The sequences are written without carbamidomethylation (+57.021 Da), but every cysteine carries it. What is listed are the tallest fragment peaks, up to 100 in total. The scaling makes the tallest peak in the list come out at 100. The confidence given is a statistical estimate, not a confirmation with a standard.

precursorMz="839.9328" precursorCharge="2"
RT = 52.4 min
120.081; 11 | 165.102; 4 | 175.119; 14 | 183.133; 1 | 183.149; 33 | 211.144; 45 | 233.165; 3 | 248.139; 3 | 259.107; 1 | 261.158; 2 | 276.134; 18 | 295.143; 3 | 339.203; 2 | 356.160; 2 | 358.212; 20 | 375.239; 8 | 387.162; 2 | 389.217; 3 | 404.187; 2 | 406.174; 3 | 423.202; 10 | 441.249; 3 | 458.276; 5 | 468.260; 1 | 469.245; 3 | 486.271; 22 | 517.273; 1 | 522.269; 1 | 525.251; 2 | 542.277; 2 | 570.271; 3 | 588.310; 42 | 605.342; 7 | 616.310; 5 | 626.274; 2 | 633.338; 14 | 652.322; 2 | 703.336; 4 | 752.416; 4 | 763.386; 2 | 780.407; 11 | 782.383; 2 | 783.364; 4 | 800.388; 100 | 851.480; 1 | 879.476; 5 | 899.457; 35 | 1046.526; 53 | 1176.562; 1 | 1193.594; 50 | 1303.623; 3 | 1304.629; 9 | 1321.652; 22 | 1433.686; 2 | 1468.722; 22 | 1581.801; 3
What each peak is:
- 175.119: y1
- 404.187: y3
- 517.273: y4
- 588.310: y5
- 703.336: y6
- 800.388: y7
- 899.457: y8
- 1046.526: y9
- 1193.594: y10
- 1321.652: y11
- 1468.722: y12
- 1581.801: y13
- 211.144: b2
- 358.212: b3
- 486.271: b4
- 633.338: b5
- 780.407: b6
- 879.476: b7
- 387.162: y3-NH3
- 782.383: y7-H2O
- 783.364: y7-NH3
- 1176.562: y10-NH3
- 1304.629: y11-NH3
- 652.322: y11-H2O²⁺
- 468.260: b4-H2O
- 469.245: b4-NH3
- 616.310: b5-NH3
- 763.386: b6-NH3
- 183.149: a2
- 458.276: a4
- 605.342: a5
- 752.416: a6
- 851.480: a7
- 233.165: LF-CO internal
- 248.139: FQ-CO internal
- 261.158: LF internal
- 276.134: FQ internal
- 295.143: FF internal
- 389.217: LFQ internal
- 423.202: FQF internal
- 522.269: QFFV internal
- 570.271: FQFF internal
- 626.274: PDALND internal
- 120.081: Imm-F
Interpretation: PLFQFFVPDALNDR
Estimated probability: 99%
Mods: none; Formula: C80H115N19O21; Calculated monoisotopic mass: 1677.8515 Da; Explained intensity: 95%; Bonds covered: 12 of 13; From protein: Stalled ribosome sensor GCN1 (GCN1, Q92616); Position in protein: 1255-1268; Taxon: Homo sapiens; Measured neutral mass: 1677.851 Da; Order taken from the database: N12-D13

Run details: Source species: Homo sapiens. Recorded for this sample: run type: fraction series; strain: Hep3B; material: cells; health: hepatocellular carcinoma; method: Q Exactive, data-dependent LC-MS/MS; fraction: fraction 20. Fragmentation | HCD.